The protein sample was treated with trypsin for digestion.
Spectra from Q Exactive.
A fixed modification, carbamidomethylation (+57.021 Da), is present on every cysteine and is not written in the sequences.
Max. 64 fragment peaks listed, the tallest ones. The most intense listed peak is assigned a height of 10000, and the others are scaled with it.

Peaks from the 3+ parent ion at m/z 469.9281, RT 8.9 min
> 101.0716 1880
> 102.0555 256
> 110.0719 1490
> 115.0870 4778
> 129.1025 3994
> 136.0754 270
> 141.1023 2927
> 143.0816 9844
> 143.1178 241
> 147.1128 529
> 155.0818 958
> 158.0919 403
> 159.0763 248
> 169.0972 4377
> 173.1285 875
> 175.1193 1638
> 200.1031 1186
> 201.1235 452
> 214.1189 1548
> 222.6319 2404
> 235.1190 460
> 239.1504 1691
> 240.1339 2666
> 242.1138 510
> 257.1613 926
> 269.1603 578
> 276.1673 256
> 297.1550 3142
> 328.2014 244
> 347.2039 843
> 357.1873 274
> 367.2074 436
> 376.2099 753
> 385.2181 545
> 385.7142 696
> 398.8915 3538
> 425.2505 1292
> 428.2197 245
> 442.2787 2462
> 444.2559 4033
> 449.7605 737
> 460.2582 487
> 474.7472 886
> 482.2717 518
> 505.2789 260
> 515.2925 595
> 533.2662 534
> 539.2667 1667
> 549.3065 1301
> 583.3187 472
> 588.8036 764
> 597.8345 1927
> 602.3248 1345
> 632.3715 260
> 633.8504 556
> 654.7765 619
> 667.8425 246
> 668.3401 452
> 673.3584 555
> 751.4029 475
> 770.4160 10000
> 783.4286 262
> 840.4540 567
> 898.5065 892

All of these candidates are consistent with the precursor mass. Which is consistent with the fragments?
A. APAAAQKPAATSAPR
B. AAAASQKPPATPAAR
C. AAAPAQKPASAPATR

(C)

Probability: 99%
Ion assignments: 175.1193 y1 | 276.1673 y2 | 347.2039 y3 | 444.2559 y4 | 222.6319 y4++ | 515.2925 y5 | 602.3248 y6 | 673.3584 y7 | 770.4160 y8 | 385.7142 y8++ | 898.5065 y9 | 449.7605 y9++ | 549.3065 y11++ | 597.8345 y12++ | 398.8915 y12+++ | 143.0816 b2 | 214.1189 b3 | 158.0919 y1-NH3 | 505.2789 y10-NH3++ | 115.0870 a2 | 141.1023 internal-AP-CO | 159.0763 internal-AS | 169.0972 internal-AP | 200.1031 internal-AQ | 240.1339 internal-AAP | 257.1613 internal-QK | 297.1550 internal-PAQ | 425.2505 internal-PAQK | 101.0716 imm. Q